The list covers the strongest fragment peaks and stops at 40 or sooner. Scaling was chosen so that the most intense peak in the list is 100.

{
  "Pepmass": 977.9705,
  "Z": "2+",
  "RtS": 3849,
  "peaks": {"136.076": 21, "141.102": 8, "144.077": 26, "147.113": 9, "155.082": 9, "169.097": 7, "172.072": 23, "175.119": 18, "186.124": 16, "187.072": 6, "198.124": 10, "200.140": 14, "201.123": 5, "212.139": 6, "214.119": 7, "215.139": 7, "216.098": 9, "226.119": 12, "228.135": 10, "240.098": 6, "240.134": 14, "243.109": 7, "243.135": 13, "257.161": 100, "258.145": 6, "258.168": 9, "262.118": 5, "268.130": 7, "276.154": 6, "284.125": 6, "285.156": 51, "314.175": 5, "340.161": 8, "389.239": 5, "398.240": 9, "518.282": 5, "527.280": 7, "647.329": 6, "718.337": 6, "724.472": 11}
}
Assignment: (cam)-NILEAAFNTNYEEIEK [0.85] / other [0.15]
Elemental formula: C86H131N21O31
Monoisotopic mass: 1953.9320 Da
Precursor mass error: -2.8 ppm
Share of listed intensity explained: 61%
Cleavages seen: 9 of 15
Measured neutral mass: 1953.926 Da
Residues whose order the peaks leave open: A5-Y11
Marked peaks: Y immonium 136.076; a1 144.077; y1 147.113; b1 172.072; int. LE-CO 215.139; int. NT 216.098; int. LE 243.135; a2 257.161; y2-H2O 258.145; int. FN 262.118; b2-NH3 268.130; y2 276.154; b2 285.156; y3 389.239; b3 398.240; y4 518.282; b4 527.280; y5 647.329

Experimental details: Proteolysis: trypsin. Fragmentation: HCD.